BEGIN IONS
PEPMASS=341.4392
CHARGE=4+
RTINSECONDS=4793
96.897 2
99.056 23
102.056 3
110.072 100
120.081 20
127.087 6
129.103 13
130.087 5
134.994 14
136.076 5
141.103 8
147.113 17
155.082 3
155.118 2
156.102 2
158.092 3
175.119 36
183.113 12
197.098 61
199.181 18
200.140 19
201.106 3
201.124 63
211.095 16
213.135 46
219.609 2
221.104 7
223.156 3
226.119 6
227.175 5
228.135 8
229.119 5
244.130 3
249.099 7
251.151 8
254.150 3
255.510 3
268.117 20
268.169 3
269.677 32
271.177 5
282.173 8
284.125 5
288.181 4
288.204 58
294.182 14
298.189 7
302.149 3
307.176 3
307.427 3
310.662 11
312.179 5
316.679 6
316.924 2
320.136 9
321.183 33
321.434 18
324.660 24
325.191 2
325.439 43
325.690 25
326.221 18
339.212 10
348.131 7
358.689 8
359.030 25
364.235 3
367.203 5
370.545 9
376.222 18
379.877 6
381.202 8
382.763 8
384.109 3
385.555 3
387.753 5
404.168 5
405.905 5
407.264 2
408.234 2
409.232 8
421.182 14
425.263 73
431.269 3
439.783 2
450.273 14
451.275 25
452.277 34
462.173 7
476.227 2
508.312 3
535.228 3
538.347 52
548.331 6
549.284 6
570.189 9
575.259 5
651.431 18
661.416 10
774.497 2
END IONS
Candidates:
  M[Oxidation]AEHNLLLHLR [0.99]
Formula: C59H99N19O16S
Mass error: +2.9 ppm
Explained intensity: 43%
Backbone bonds with an ion: 9 of 10
From protein: Endoribonuclease LACTB2 (Lactb2, Q99KR3)
Position in protein: 256-266
Species: Mus musculus
Stretches of unproven order: A2-E3
Fragment matches: 102.056 -> imm E | 110.072 -> imm H | 155.082 -> b2-CH4SO+ | 158.092 -> y1-NH3+ | 175.119 -> y1+ | 213.135 -> y3++ | 255.510 -> y6+++ | 269.677 -> y4++ | 271.177 -> y2-NH3+ | 284.125 -> b3-CH4SO+ | 288.204 -> y2+ | 325.439 -> prec-CH4SO++++ | 325.690 -> prec-CH4SO++++ iso1 | 326.221 -> y5++ | 339.212 -> y8+++ | 364.235 -> internal LLH | 382.763 -> y6++ | 405.905 -> y10+++ | 408.234 -> y3-NH3+ | 421.182 -> b4-CH4SO+ | 425.263 -> y3+ | 431.269 -> y7-NH3++ | 439.783 -> y7++ | 508.312 -> y8++ | 535.228 -> b5-CH4SO+ | 538.347 -> y4+ | 651.431 -> y5+

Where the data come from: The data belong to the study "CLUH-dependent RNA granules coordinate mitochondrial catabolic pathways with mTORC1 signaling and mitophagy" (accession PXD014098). Organism of origin: Mus musculus. Conditions of this sample: material: primary hepatocytes; genotype: liver-specific Cluh knockout. Digestion of the proteins employed trypsin. Instrument: Q Exactive, HCD.